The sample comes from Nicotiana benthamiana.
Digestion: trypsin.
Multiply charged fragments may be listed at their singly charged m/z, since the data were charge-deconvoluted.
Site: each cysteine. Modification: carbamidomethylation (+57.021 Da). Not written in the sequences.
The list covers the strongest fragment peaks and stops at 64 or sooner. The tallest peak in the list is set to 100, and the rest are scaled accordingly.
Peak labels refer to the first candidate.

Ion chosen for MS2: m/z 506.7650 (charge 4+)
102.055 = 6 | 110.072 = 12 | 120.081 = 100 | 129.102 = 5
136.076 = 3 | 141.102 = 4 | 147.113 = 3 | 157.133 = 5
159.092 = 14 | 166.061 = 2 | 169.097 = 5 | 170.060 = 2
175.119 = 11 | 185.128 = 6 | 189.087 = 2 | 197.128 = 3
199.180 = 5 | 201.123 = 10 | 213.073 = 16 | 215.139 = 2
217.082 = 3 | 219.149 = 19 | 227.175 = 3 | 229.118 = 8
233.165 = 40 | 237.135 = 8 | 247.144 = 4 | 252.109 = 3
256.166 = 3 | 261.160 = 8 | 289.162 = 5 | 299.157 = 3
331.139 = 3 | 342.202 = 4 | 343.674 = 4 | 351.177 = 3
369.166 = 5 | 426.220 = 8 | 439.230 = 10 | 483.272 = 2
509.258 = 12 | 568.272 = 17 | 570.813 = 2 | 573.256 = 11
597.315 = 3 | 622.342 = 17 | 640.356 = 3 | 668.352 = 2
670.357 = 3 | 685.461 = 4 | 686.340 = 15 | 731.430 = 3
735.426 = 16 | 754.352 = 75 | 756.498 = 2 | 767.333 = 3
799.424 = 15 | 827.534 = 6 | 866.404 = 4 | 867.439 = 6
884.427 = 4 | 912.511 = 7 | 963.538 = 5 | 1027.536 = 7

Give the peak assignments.
102.055: immonium E; 110.072: immonium H; 120.081: immonium F; 175.119: y1; 219.149: a2; 247.144: b2; 289.162: y2; 299.157: b5(2+); 342.202: internal LDI; 343.674: y5(2+); 351.177: internal VHN; 426.220: y3; 483.272: b4; 509.258: y4-64; 570.813: y9(2+); 573.256: y4; 597.315: b5; 622.342: y5-64; 640.356: a6; 668.352: b6; 686.340: y5; 735.426: y6-64; 799.424: y6; 884.427: b8; 912.511: y7; 963.538: y8-64; 1027.536: y8

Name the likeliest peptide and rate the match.
FVVHNASELDILLM[Oxidation]HNR, 99%

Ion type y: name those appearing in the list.
y1, y2, y3, y4, y5, y6, y7, y8 and y9.

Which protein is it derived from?
60S ribosomal protein L32-1-like (LOC104236213, A0A1U7XBZ6, Nicotiana sylvestris), residues 75 to 91 (other genes whose proteins hold it: 1).

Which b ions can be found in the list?
b2, b4, b5, b6 and b8.

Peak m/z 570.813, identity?
That's y9(2+) at m/z 570.813, in other words the last 9 residues (LDILLMHNR), charge 2+.